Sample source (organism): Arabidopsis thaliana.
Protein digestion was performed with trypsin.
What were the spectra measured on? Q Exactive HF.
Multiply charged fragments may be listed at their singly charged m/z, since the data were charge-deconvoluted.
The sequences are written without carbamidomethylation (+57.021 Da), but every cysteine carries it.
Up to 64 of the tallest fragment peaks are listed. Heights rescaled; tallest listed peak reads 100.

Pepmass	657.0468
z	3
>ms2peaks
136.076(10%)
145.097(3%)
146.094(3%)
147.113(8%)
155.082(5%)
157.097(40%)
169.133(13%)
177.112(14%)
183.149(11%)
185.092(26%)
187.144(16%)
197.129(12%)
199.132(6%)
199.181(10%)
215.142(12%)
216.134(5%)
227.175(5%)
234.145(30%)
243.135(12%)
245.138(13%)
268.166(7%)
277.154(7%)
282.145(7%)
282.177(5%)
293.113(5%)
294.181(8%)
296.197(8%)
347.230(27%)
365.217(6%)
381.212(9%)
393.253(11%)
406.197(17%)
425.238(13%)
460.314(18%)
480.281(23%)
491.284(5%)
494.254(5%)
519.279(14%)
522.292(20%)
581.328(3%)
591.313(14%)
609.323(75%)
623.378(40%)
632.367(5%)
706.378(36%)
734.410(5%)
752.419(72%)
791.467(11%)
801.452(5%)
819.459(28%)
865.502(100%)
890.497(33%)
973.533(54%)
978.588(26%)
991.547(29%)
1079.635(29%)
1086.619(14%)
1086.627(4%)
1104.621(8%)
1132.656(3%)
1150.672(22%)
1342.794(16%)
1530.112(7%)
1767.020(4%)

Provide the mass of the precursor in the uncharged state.
Using (m/z − 1.00728) × 3, the mass is 1968.119 Da.

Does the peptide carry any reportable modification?
No, there is none to report.

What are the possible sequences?
SPPVVEPIATLLEYLLSK, very high

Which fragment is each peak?
  136.076 imm. Y
  147.113 y1
  157.097 a2
  169.133 internal-PV-CO
  185.092 b2
  197.129 internal-PV
  199.181 internal-LL-CO
  216.134 y2-H2O
  227.175 internal-LL
  234.145 y2
  243.135 internal-LE
  277.154 internal-YL
  282.145 b3
  293.113 internal-EY
  294.181 internal-PPV
  296.197 internal-PVV
  347.230 y3
  381.212 b4
  406.197 internal-LEY
  425.238 internal-PVVE
  460.314 y4
  480.281 b5
  519.279 internal-LLEY
  522.292 internal-PPVVE
  581.328 a6
  591.313 b6-H2O
  609.323 b6
  623.378 y5
  706.378 b7
  734.410 y6-H2O
  752.419 y6
  791.467 a8
  801.452 b8-H2O
  819.459 b8
  865.502 y7
  890.497 b9
  973.533 b10-H2O
  978.588 y8
  991.547 b10
  1079.635 y9
  1086.619 b11-H2O
  1104.621 b11
  1132.656 y10-H2O
  1150.672 y10
  1342.794 y12-H2O
  1767.020 y16-H2O

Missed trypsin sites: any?
None present.

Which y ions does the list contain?
y1, y2, y3, y4, y5, y6, y7, y8, y9 and y10.